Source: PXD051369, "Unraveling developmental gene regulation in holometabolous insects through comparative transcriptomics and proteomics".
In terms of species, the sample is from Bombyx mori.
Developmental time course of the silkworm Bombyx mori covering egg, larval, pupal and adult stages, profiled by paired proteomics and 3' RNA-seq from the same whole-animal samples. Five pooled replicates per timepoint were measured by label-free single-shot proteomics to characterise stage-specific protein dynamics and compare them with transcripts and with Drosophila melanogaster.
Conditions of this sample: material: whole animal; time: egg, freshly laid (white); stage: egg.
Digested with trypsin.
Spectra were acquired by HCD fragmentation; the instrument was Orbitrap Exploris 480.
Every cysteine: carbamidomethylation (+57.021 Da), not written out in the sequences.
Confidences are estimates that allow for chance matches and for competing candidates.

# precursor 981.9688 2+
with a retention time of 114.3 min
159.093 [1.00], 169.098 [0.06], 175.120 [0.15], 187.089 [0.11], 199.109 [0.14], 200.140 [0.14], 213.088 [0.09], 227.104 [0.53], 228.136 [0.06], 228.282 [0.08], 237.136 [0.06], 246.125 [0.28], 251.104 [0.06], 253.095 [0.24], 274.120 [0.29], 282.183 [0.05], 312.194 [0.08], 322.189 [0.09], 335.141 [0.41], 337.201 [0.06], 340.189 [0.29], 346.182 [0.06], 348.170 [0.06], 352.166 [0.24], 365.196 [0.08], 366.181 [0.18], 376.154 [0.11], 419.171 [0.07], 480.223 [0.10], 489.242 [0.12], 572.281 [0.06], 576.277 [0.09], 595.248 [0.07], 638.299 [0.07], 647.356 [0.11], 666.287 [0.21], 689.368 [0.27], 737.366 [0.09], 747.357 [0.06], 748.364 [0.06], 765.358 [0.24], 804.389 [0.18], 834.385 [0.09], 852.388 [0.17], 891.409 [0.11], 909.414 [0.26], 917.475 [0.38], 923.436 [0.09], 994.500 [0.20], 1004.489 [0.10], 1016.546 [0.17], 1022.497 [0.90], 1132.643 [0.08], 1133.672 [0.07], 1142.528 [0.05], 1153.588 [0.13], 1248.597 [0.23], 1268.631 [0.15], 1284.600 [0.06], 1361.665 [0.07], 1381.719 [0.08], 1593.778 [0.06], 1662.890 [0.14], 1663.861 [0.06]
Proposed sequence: AVGHDGEVSGLPEIYSWF (confidence 99%)
Chemical formula: C91H127N21O28 | Calculated mass: 1961.9159 Da | Precursor error: +3.6 ppm | From protein: 30K protein 7 (693043, H9B440) | Position in protein: 243-260 | Protein's organism: Bombyx mori | Measured neutral mass: 1961.923 Da | Peptide ends: one end was not made by the enzyme | Order not fixed by the main ion series: A1-G3, G6-E7, P12-E13, Y15-S16, W17-F18
Explained peaks: y2 at 352.166, b3 at 228.136, b4 at 365.196, b5 at 480.223, b7 at 666.287, b8 at 765.358, b9 at 852.388, b10 at 909.414, b11 at 1022.497, b13 at 1248.597, b14 at 1361.665, y7-H2O at 923.436, b8-H2O at 747.357, b9-H2O at 834.385, b10-H2O at 891.409, b11-H2O at 1004.489, b16-H2O at 1593.778, a3 at 200.140, a4 at 337.201, a8 at 737.366, a11 at 994.500, int(LPE) at 340.189, immonium W at 159.093